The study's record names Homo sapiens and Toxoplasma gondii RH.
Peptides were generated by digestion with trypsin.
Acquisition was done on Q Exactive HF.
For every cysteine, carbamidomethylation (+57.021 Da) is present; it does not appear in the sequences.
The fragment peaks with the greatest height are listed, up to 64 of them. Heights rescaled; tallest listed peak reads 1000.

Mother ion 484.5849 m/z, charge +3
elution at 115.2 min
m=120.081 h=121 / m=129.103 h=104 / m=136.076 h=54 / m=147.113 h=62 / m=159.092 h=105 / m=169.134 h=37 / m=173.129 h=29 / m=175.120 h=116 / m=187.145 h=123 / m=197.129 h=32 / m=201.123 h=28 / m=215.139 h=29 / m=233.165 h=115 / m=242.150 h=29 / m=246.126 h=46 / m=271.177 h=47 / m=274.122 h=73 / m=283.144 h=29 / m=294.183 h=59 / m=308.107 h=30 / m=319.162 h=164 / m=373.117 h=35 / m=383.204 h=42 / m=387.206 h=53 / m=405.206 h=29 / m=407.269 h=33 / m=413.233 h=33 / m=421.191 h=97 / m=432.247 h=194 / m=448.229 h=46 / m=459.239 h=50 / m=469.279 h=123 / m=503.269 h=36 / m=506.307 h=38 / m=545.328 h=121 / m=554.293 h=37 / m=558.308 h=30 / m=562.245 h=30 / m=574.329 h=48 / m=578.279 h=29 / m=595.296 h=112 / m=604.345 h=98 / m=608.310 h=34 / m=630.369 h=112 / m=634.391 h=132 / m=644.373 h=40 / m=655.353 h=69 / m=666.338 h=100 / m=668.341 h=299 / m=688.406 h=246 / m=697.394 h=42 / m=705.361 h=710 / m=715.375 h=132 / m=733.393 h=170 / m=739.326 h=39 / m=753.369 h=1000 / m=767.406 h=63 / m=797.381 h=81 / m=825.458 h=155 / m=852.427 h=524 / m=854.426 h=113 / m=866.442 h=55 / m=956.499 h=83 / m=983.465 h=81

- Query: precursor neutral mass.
  Applying (m/z − 1.00728) × 3 yields 1450.733 Da.

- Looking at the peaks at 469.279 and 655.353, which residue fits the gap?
  Gap of 186.074 observed, consistent with residue mass 186.079 for tryptophan (W).

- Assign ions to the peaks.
  y1 +K at 147.11; y2 +F at 294.18; y3 +L at 407.27; y4 +M[Oxidation] at 554.29; y5 +N at 668.34; y6 +E at 797.38; y7 +W at 983.47; b5 at 469.28; b6 +W at 655.35; y1-H2O at 129.10; y5-CH4SO at 604.35; y6-CH4SO at 733.39; imm F at 120.08; imm W at 159.09

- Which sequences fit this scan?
  SGKPVWENM[Oxidation]LFK - 99%
Likely also present: LFCLIGDK (2+, m/z 483.26): y3 at 319.16; b3 at 421.19; y4 at 432.25; y5 at 545.33; y6 at 705.36; y7 at 852.43